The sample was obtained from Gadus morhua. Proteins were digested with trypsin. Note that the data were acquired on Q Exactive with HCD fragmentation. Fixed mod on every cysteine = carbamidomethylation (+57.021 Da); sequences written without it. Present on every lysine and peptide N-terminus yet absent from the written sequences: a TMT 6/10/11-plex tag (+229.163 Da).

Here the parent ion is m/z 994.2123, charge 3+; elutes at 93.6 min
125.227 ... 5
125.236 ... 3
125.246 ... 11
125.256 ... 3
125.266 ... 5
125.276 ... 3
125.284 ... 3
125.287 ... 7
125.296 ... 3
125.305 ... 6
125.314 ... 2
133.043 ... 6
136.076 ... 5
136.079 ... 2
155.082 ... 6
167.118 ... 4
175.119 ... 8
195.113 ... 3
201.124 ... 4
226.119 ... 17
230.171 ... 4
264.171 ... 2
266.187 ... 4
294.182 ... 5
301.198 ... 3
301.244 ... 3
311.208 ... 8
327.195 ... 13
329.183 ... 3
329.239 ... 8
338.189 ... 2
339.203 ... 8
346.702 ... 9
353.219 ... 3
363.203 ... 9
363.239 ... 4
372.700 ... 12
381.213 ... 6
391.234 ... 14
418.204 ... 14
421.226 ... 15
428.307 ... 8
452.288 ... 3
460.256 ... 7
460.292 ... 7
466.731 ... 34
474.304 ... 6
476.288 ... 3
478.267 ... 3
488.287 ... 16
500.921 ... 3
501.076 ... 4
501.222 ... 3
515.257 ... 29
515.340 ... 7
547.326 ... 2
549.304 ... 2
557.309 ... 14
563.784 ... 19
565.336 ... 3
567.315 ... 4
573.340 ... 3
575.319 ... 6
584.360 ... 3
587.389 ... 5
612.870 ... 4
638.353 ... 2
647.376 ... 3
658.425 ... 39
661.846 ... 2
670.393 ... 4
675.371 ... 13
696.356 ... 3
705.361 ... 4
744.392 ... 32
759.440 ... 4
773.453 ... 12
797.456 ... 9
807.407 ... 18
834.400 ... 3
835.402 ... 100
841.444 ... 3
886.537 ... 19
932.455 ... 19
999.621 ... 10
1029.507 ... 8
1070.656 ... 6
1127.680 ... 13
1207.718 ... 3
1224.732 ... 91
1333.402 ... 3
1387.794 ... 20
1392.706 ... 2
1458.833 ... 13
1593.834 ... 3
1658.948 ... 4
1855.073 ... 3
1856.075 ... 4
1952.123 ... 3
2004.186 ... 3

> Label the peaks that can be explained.
175.119 y1; 474.304 y4; 587.389 y5; 658.425 y6; 773.453 y7; 886.537 y8; 999.621 y9; 1070.656 y10; 1127.680 y11; 1224.732 y12; 612.870 y12++; 1387.794 y13; 1458.833 y14; 1658.948 y16; 1855.073 y18; 1952.123 y19; 329.239 b1; 428.307 b2; 515.340 b3; 675.371 b4; 835.402 b5; 932.455 b6; 1029.507 b7; 1593.834 b13; 301.244 a1; 647.376 a4; 807.407 a5; 155.082 int PG; 167.118 int PP-CO; 195.113 int PP; 201.124 int SL; 226.119 int PGA; 294.182 int PPV; 339.203 int PGAI; 381.213 int PPVS; 391.234 int PPPV; 452.288 int PGAII; 478.267 int PPPVS; 488.287 int PPPPV; 565.336 int PPVSLA; 567.315 int PGAIID; 575.319 int PPPPVS; 133.043 imm(C(cam)); 136.076 imm(Y); 230.171 cleaved tag; 1856.075 y18 isotope

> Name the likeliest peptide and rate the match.
VVSCCPPPPVSLAYPGAIIDALSVLR
Chance of being right: 99%

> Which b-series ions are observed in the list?
b1, b2, b3, b4, b5, b6, b7 and b13.

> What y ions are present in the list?
y1, y4, y5, y6, y7, y8, y9, y10, y11, y12, y13, y14, y16, y18 and y19.